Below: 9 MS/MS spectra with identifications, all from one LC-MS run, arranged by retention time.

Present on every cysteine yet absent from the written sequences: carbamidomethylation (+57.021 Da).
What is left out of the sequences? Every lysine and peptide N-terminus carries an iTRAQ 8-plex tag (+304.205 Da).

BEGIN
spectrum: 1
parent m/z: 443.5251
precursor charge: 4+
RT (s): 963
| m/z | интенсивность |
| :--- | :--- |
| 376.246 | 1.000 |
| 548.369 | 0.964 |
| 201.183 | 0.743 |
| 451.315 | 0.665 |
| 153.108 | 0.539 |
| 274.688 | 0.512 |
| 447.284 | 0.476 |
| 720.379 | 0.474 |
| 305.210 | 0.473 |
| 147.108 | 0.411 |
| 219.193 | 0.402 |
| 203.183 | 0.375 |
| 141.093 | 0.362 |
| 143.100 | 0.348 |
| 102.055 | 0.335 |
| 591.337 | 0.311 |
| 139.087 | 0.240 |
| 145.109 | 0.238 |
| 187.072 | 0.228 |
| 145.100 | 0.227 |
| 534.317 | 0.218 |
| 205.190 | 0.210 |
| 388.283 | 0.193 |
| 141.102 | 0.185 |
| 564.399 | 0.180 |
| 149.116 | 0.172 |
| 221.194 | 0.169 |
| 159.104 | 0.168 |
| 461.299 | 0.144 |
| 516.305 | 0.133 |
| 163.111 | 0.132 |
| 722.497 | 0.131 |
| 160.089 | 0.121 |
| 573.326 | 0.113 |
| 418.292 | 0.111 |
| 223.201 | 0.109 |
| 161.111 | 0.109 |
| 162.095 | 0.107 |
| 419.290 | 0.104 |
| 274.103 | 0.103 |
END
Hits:
1. AASGEAKPK, very strong
Modified residues: only the fixed ones
Elemental formula: C57[13C]21H135N20[15N]3O22
Matched intensity: 50%
Interpreted peaks:
| m/z | ion |
|---|---|
| 102.055 | imm E |
| 187.072 | internal GE |
| 274.103 | internal SGE |
| 274.688 | y2²⁺ |
| 305.210 | cleaved tag |
| 376.246 | b1 |
| 419.290 | a2 |
| 447.284 | b2 |
| 451.315 | y1 |
| 516.305 | b3-H2O |
| 534.317 | b3 |
| 548.369 | y2 |
| 573.326 | b4-H2O |
| 591.337 | b4 |
| 720.379 | b5 |

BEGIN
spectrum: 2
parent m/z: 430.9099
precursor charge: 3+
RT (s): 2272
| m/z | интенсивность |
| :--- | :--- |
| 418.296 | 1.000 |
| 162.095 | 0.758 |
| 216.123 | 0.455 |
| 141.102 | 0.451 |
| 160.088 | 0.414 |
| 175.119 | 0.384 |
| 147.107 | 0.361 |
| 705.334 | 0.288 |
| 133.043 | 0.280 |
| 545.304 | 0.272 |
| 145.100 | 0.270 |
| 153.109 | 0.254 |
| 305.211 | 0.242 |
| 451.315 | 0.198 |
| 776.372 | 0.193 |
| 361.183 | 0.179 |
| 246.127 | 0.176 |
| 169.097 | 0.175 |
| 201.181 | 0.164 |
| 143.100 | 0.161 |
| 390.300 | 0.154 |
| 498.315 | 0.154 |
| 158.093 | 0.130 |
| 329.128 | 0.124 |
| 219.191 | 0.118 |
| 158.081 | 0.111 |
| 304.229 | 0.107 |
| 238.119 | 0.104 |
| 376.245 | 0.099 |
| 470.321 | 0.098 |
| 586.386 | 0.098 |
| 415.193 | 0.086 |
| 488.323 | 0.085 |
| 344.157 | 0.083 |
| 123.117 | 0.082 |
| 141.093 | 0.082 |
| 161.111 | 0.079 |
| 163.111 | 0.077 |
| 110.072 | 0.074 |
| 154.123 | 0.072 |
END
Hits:
1. IPACIAGER, very strong
Modified residues: only the fixed ones
Elemental formula: C48[13C]7H95N16[15N]O16S
Matched intensity: 40%
Interpreted peaks:
| m/z | ion |
|---|---|
| 133.043 | imm C(cam) |
| 158.093 | y1-NH3 |
| 175.119 | y1 |
| 305.211 | cleaved tag |
| 329.128 | internal PAC |
| 344.157 | y3-NH3 |
| 361.183 | y3 |
| 390.300 | a1 |
| 415.193 | y4-NH3 |
| 418.296 | b1 |
| 545.304 | y5 |
| 586.386 | b3 |
| 705.334 | y6 |
| 776.372 | y7 |

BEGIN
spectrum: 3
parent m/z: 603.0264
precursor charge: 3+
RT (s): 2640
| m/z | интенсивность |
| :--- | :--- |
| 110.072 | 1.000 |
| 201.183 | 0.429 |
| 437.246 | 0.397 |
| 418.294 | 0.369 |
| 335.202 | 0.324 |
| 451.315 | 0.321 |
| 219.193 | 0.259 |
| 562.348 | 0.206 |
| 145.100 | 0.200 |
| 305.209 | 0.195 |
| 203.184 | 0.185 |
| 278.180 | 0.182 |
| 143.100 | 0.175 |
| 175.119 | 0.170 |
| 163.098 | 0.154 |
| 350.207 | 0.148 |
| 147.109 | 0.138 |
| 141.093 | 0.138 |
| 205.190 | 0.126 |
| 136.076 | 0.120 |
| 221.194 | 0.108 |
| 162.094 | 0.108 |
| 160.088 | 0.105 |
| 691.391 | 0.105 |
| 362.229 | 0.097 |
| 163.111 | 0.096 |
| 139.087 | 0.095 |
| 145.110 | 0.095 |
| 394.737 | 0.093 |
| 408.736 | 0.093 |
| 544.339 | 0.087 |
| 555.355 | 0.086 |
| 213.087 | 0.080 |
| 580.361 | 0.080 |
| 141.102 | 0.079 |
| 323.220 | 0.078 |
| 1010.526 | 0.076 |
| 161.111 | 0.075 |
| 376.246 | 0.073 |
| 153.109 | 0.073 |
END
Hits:
1. IHNFGLIQEK, very strong
Modified residues: only the fixed ones
Elemental formula: C69[13C]14H135N21[15N]2O21
Matched intensity: 45%
Species: Homo sapiens
Interpreted peaks:
| m/z | ion |
|---|---|
| 110.072 | imm H |
| 278.180 | b2²⁺ |
| 335.202 | b3²⁺ |
| 408.736 | b4²⁺ |
| 418.294 | b1 |
| 437.246 | b5²⁺ |
| 451.315 | y1 |
| 555.355 | b2 |
| 562.348 | y2-H2O |
| 580.361 | y2 |
| 691.391 | y3-NH3 |

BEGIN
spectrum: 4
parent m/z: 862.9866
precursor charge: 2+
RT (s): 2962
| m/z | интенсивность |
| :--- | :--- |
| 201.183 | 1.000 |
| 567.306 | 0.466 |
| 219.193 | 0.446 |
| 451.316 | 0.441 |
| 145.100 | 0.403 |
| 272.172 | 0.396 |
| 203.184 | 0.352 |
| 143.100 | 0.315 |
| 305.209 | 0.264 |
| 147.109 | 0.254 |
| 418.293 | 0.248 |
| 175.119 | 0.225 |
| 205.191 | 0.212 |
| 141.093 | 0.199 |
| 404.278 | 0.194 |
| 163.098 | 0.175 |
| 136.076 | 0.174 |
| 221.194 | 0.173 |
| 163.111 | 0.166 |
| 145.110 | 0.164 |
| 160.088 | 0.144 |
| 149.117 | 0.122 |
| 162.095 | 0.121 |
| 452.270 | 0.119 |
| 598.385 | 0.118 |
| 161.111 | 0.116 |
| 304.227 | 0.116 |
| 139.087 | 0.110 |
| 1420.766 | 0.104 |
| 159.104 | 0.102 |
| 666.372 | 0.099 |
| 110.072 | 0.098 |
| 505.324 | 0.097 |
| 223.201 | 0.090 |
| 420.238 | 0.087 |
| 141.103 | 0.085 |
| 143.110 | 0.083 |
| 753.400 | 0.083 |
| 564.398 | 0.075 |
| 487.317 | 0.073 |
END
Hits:
1. FDVSSTSVFK, strong
Modified residues: only the fixed ones
Elemental formula: C65[13C]14H125N17[15N]2O23
Matched intensity: 18%
Species: Homo sapiens
Interpreted peaks:
| m/z | ion |
|---|---|
| 305.209 | cleaved tag |
| 451.316 | y1 |
| 567.306 | b2 |
| 598.385 | y2 |
| 666.372 | b3 |
| 753.400 | b4 |

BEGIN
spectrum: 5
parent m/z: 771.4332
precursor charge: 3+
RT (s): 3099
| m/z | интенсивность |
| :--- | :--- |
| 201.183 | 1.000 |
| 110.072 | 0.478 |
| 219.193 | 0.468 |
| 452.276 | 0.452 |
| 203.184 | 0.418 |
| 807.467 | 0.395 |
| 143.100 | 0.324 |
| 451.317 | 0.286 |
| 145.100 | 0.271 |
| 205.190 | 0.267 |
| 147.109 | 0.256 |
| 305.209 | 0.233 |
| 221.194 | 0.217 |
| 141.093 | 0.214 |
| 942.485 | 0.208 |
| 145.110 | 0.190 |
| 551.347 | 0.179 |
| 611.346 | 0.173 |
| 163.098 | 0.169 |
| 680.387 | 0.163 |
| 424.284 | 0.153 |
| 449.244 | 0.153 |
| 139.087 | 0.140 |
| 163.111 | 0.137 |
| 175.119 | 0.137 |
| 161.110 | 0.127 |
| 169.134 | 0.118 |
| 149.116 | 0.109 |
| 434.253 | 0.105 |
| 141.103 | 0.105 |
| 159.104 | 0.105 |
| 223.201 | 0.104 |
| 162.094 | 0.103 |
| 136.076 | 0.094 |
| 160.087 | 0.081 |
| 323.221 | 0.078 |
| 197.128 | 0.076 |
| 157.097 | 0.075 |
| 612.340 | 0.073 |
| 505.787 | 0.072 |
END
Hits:
1. FVEFDMKPVCK, very strong
Modified residues: only the fixed ones
Elemental formula: C85[13C]21H170N23[15N]3O26S2
Matched intensity: 26%
Interpreted peaks:
| m/z | ion |
|---|---|
| 305.209 | cleaved tag |
| 424.284 | a1 |
| 451.317 | y1 |
| 452.276 | b1 |
| 551.347 | b2 |
| 611.346 | y2 |
| 680.387 | b3 |
| 807.467 | y4 |
| 942.485 | b5 |

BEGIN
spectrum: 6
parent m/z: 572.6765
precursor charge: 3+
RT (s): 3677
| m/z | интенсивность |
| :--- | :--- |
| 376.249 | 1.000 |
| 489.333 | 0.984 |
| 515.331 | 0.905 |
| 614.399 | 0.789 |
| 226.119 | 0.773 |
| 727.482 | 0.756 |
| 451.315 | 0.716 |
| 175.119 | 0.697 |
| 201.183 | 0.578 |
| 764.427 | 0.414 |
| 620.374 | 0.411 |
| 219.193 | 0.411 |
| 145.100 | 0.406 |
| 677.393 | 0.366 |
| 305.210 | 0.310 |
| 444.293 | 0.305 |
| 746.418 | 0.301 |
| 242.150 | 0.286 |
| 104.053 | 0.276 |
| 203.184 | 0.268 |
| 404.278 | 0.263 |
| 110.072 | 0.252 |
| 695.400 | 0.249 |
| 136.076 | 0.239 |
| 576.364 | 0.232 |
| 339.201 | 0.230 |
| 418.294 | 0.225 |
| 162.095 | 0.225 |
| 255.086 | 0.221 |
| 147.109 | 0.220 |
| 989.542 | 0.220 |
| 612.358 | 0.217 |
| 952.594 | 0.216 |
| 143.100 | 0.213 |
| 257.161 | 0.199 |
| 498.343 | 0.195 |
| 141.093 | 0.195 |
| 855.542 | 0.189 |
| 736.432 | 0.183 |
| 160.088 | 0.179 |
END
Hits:
1. ALMGSPQLVAAVVR, very strong
Modified residues: only the fixed ones
Elemental formula: C69[13C]7H134N21[15N]O20S
Matched intensity: 64%
Species: Homo sapiens
Interpreted peaks:
| m/z | ion |
|---|---|
| 104.053 | imm M |
| 175.119 | y1 |
| 226.119 | internal PQ |
| 242.150 | internal QL |
| 257.161 | y2-NH3 |
| 305.210 | cleaved tag |
| 339.201 | internal PQL |
| 376.249 | b1 |
| 444.293 | y4 |
| 489.333 | b2 |
| 515.331 | y5 |
| 614.399 | y6 |
| 620.374 | b3 |
| 677.393 | b4 |
| 727.482 | y7 |
| 736.432 | a5 |
| 746.418 | b5-H2O |
| 764.427 | b5 |
| 855.542 | y8 |
| 952.594 | y9 |
| 989.542 | b7 |

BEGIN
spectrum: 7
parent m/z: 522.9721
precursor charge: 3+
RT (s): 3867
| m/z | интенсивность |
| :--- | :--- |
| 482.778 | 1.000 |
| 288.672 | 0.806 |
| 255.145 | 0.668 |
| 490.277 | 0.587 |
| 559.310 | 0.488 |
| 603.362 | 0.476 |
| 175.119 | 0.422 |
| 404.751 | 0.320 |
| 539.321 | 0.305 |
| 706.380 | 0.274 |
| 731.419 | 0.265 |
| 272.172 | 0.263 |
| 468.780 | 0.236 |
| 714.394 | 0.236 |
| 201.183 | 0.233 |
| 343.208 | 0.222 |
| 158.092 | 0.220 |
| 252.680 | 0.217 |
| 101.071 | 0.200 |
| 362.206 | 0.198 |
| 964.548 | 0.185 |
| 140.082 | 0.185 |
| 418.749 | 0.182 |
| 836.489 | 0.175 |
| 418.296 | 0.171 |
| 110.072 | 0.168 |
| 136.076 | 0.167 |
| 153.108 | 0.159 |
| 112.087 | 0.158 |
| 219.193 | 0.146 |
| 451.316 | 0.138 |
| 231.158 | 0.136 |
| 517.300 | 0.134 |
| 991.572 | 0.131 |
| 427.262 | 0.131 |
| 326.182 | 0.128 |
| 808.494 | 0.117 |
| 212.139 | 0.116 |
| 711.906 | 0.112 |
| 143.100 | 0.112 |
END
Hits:
1. RDFLQLFAPR, very strong
Modified residues: only the fixed ones
Elemental formula: C66[13C]7H115N20[15N]O17
Matched intensity: 75%
Species: Homo sapiens
Interpreted peaks:
| m/z | ion |
|---|---|
| 101.071 | imm Q |
| 112.087 | imm R-NH3 |
| 158.092 | y1-NH3 |
| 175.119 | y1 |
| 231.158 | b1²⁺ |
| 255.145 | y2-NH3 |
| 272.172 | y2 |
| 288.672 | b2²⁺ |
| 326.182 | y3-NH3 |
| 343.208 | y3 |
| 362.206 | b3²⁺ |
| 418.749 | b4²⁺ |
| 482.778 | b5²⁺ |
| 490.277 | y4 |
| 517.300 | precursor-NH3³⁺ |
| 539.321 | b6²⁺ |
| 559.310 | b2-NH3 |
| 603.362 | y5 |
| 706.380 | b3-NH3 |
| 714.394 | y6-NH3 |
| 731.419 | y6 |
| 808.494 | a4 |
| 836.489 | b4 |
| 964.548 | b5 |
| 991.572 | y8 |

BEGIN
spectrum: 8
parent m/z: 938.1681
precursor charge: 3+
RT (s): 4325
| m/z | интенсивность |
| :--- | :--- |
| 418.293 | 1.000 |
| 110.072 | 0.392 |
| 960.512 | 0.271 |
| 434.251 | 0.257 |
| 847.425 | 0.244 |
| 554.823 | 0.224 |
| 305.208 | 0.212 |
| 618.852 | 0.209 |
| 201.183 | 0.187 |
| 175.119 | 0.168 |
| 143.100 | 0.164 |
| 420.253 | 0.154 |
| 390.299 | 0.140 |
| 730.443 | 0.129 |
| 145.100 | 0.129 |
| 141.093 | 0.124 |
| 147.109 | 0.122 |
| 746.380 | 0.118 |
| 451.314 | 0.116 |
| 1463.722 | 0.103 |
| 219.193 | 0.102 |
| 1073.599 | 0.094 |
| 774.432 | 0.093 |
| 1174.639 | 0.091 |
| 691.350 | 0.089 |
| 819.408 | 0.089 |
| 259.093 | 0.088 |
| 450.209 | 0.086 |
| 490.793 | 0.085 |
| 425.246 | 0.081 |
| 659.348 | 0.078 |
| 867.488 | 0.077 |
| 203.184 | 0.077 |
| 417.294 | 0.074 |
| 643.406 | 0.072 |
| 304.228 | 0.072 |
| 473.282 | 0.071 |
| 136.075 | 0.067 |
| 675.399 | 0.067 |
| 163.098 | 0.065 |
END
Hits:
1. IPQSHIQQICETILTSGENLAR, very strong
Modified residues: only the fixed ones
Elemental formula: C113[13C]7H202N35[15N]O39S
Matched intensity: 68%
Species: Homo sapiens
Interpreted peaks:
| m/z | ion |
|---|---|
| 110.072 | imm H |
| 175.119 | y1 |
| 390.299 | a1 |
| 418.293 | b1 |
| 425.246 | b5-H2O²⁺ |
| 434.251 | b5²⁺ |
| 450.209 | internal PQSH |
| 473.282 | y4 |
| 490.793 | b6²⁺ |
| 554.823 | b7²⁺ |
| 618.852 | b8²⁺ |
| 643.406 | b3 |
| 659.348 | y6 |
| 675.399 | b9²⁺ |
| 691.350 | internal PQSHIQ |
| 730.443 | b4 |
| 746.380 | y7 |
| 847.425 | y8 |
| 867.488 | b5 |
| 960.512 | y9 |
| 1073.599 | y10 |
| 1174.639 | y11 |
| 1463.722 | y13 |

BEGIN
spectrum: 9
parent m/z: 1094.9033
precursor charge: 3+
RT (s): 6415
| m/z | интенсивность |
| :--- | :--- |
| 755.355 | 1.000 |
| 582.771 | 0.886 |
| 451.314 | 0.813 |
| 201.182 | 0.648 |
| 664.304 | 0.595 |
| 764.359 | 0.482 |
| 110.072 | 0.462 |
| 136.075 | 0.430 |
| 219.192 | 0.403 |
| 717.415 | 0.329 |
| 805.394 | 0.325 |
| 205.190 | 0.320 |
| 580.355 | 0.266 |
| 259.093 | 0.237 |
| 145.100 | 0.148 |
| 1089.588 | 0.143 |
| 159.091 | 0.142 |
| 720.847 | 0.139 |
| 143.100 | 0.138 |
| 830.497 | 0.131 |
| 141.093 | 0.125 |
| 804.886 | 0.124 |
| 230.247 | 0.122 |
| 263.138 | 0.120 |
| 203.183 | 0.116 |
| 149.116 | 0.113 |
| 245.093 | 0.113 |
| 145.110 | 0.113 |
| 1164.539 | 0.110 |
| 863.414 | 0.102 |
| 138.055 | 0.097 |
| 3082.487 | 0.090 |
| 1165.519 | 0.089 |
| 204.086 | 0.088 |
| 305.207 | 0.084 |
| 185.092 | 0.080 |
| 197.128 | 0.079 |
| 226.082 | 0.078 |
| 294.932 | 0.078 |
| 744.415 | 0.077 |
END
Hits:
1. RMPCAEDYLSVVLNQLCVLHEK, strong
Modified residues: only the fixed ones
Elemental formula: C129[13C]14H236N38[15N]2O41S3
Matched intensity: 59%
Species: Homo sapiens
Interpreted peaks:
| m/z | ion |
|---|---|
| 110.072 | imm H |
| 136.075 | imm Y |
| 451.314 | y1 |
| 580.355 | y2 |
| 582.771 | b7²⁺ |
| 664.304 | b8²⁺ |
| 717.415 | y3 |
| 720.847 | b9²⁺ |
| 755.355 | b10-H2O²⁺ |
| 764.359 | b10²⁺ |
| 804.886 | b11-H2O²⁺ |
| 830.497 | y4 |
| 1089.588 | y6 |
| 1164.539 | b7 |

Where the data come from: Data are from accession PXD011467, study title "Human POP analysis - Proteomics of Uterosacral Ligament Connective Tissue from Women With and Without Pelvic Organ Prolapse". Species sampled: Homo sapiens. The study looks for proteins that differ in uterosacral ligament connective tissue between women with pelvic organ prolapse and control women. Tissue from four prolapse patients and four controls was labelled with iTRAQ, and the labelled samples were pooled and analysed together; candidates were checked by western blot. Conditions of this sample: material: uterosacral ligament connective tissue. The digesting enzyme was trypsin. Spectra were acquired on Q Exactive.